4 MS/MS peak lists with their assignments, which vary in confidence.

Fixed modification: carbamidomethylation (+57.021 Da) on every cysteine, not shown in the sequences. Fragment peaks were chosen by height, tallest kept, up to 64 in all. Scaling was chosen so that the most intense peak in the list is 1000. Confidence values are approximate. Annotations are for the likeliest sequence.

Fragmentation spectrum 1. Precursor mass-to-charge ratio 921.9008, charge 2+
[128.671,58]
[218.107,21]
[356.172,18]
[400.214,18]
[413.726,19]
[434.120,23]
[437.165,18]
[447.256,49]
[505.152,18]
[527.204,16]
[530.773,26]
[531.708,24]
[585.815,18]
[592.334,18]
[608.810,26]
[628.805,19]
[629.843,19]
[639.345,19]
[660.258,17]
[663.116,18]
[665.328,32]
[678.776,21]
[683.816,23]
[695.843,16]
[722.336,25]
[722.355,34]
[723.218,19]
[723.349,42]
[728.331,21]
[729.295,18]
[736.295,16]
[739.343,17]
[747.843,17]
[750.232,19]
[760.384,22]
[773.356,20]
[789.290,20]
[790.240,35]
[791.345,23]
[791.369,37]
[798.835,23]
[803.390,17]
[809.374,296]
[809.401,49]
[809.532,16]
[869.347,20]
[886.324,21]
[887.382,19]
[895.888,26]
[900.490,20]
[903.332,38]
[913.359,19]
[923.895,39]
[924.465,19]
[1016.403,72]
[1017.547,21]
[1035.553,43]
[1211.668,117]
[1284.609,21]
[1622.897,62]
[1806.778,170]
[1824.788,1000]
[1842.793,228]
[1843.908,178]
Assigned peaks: none made
Best hit: unidentified

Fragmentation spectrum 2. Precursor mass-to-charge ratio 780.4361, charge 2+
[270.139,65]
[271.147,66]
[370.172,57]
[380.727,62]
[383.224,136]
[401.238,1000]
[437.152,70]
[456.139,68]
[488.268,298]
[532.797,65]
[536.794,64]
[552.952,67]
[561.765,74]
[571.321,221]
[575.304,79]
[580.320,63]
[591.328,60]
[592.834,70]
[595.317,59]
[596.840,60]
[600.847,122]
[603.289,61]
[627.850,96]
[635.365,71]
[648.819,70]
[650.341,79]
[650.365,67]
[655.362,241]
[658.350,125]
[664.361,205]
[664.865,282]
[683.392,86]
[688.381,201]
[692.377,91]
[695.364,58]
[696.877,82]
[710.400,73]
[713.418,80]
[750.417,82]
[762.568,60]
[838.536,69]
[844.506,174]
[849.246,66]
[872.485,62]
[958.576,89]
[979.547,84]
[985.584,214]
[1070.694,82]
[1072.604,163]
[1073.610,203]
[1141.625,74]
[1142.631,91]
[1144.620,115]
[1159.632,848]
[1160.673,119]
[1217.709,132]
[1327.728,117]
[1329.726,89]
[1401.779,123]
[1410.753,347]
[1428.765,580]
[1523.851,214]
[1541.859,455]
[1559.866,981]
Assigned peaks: none made
Best hit: none found

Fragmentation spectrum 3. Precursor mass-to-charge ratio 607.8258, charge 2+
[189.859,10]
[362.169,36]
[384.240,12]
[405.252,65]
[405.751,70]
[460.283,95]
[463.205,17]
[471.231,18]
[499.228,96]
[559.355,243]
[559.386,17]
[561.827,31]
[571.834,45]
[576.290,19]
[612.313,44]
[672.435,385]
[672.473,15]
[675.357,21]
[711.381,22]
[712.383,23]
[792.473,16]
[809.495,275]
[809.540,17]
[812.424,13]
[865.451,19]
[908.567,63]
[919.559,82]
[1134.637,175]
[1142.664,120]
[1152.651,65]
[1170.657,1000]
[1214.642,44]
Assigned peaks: none made
Best hit: no peptide assigned

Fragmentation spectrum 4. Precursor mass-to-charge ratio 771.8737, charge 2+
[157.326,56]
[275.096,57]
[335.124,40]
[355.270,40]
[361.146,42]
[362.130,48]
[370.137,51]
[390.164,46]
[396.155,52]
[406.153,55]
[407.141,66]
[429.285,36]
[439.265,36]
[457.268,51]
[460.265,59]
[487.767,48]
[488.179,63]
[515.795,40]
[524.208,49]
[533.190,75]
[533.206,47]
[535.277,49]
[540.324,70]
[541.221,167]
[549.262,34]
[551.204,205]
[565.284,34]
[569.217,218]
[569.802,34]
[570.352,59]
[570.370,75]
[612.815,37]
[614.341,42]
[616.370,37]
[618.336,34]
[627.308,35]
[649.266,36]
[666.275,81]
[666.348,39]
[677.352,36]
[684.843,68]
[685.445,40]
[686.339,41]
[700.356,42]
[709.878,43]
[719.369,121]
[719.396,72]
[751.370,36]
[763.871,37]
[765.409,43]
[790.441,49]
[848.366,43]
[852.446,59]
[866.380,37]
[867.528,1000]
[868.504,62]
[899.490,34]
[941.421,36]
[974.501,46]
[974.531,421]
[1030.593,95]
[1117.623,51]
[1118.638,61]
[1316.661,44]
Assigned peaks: none made
Best hit: no peptide assigned

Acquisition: Sample origin: Homo sapiens. Protease used: trypsin. The measurements used timsTOF Pro as the mass spectrometer and CID for fragmentation.